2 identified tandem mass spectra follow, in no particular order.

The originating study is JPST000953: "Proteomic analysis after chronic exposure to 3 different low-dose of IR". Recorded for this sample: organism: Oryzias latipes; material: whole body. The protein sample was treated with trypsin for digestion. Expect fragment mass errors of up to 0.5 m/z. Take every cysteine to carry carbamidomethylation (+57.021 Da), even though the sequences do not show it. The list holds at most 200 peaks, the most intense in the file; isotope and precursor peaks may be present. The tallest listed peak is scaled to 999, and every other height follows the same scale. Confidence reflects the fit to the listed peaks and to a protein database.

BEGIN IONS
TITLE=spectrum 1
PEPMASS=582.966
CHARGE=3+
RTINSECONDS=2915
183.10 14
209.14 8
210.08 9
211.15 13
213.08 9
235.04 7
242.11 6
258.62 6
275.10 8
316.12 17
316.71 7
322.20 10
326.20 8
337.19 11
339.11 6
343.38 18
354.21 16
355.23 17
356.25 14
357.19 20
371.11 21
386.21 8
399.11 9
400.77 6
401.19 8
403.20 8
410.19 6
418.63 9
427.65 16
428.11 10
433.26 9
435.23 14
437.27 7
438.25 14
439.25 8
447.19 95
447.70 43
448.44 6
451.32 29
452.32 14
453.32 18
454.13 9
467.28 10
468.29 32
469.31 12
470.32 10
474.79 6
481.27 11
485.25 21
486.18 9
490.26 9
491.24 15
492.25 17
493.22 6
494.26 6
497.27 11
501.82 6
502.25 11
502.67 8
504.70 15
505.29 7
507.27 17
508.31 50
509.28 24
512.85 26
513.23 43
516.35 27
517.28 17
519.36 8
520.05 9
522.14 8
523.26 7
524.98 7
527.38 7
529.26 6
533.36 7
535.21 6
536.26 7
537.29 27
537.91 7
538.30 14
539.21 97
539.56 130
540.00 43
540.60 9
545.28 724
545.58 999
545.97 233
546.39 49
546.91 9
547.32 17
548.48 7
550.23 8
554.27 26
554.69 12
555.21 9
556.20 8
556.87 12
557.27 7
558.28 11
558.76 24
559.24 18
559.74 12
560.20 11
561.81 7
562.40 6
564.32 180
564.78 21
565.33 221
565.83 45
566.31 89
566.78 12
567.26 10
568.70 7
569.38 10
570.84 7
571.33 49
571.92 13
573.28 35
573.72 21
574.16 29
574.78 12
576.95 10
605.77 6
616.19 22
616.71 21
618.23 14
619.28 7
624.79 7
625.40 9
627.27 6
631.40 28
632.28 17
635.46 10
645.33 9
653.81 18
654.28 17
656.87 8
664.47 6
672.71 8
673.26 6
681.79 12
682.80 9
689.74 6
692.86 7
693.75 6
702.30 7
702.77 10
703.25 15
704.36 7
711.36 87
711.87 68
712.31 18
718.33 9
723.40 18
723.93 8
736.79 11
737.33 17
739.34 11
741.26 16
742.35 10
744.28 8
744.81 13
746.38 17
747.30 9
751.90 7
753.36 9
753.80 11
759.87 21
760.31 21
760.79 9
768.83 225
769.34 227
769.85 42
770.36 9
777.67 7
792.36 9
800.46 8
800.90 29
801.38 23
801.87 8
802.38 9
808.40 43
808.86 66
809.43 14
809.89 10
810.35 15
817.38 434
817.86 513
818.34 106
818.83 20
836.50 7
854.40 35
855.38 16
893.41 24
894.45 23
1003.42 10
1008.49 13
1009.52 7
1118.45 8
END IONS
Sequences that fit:
  IPDGEKVDFDDIQKK	firm
PTMs: none
Precursor neutral mass: 1745.876 Da
Peaks accounted for:
ion	m/z
y4	516.35
y5	631.40
y7	893.41
y7²⁺	447.19
y9²⁺	554.27
y12²⁺	711.36
y13²⁺	769.34
y14²⁺	817.86
y14³⁺	545.58
b8	854.40
b10²⁺	558.76
b11²⁺	616.19
b14²⁺	800.90
b8 M+1	855.38

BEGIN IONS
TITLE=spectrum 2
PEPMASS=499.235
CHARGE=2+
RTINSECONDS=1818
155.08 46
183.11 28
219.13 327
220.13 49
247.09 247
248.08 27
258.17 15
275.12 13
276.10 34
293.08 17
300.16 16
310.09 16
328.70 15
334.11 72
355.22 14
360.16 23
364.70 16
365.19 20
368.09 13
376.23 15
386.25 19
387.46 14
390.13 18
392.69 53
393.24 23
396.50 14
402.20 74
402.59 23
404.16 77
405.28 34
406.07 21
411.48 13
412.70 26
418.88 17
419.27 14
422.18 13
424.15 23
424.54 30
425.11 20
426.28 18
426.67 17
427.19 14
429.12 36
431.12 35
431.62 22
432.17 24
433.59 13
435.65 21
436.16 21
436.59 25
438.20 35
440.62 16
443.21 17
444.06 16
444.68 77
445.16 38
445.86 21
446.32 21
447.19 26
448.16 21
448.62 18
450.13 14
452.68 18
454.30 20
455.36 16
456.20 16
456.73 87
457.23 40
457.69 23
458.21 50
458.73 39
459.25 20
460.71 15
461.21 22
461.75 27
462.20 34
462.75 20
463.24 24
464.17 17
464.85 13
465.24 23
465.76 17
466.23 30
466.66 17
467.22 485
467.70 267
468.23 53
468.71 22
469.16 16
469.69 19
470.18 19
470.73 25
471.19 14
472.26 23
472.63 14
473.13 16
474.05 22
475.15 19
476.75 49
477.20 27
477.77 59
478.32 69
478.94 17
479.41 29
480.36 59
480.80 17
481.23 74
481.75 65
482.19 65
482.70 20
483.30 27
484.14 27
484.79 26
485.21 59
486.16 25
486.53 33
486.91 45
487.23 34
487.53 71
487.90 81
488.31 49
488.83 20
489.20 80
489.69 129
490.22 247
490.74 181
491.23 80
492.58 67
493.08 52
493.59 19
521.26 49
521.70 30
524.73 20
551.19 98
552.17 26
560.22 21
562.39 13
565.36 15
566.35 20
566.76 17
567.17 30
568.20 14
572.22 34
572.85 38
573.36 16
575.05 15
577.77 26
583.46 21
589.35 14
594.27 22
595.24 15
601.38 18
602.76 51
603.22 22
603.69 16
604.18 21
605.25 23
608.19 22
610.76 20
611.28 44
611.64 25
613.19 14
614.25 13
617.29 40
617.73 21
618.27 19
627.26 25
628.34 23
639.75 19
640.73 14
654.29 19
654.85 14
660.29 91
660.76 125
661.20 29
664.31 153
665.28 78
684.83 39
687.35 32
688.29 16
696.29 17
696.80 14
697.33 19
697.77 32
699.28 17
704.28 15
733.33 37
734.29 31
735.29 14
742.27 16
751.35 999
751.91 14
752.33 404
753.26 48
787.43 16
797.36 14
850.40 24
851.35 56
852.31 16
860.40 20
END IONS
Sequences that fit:
  M[Oxidation]VSLM[Oxidation]QEK	firm
PTMs: oxidation on M1 and oxidation on M5
Precursor neutral mass: 996.455 Da
Peaks accounted for:
ion	m/z
y2	276.10
y3	404.16
y4	551.19
y5	664.31
y6	751.35
y7	850.40
b2	247.09
b3	334.11
b4	447.19
b5	594.27
b7	851.35
y6-H2O	733.33
a2	219.13
parent-H2O²⁺	490.22
y4 M+1	552.17
y5 M+1	665.28
b7 M+1	852.31